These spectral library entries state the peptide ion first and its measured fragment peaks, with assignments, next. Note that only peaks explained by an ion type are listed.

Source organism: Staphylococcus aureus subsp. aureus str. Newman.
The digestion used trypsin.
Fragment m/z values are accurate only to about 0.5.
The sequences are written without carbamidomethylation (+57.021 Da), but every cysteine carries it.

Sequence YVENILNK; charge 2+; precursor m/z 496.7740
  mz[235.13]=34 a_2
  mz[261.14]=8 y_2
  mz[263.06]=18 b_2
  mz[392.23]=3 b_3
  mz[487.51]=20 y_4
  mz[601.43]=12 y_5
  mz[619.38]=7 b_5
  mz[712.45]=4 y_6-H2O
  mz[715.47]=5 b_6-NH3
  mz[730.48]=100 y_6
  mz[732.49]=6 b_6
  mz[846.54]=3 b_7
  mz[847.56]=1 b_7 13C
ID confidence: confident, 99%

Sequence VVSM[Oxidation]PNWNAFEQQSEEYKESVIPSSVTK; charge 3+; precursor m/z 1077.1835
  mz[618.37]=9 y_6
  mz[731.57]=4 y_7
  mz[830.34]=3 b_7
  mz[842.24]=4 y_15++
  mz[906.26]=3 y_16++
  mz[917.63]=3 y_9
  mz[933.49]=34 y_24+++
  mz[982.31]=8 y_25+++
  mz[1011.54]=11 y_26+++
  mz[1108.32]=4 y_19++
  mz[1200.81]=13 y_21++ or b_20++
  mz[1399.54]=100 y_24++
  mz[1401.67]=3 b_12-H2O
  mz[1516.56]=6 y_26++
ID confidence: confident, 98%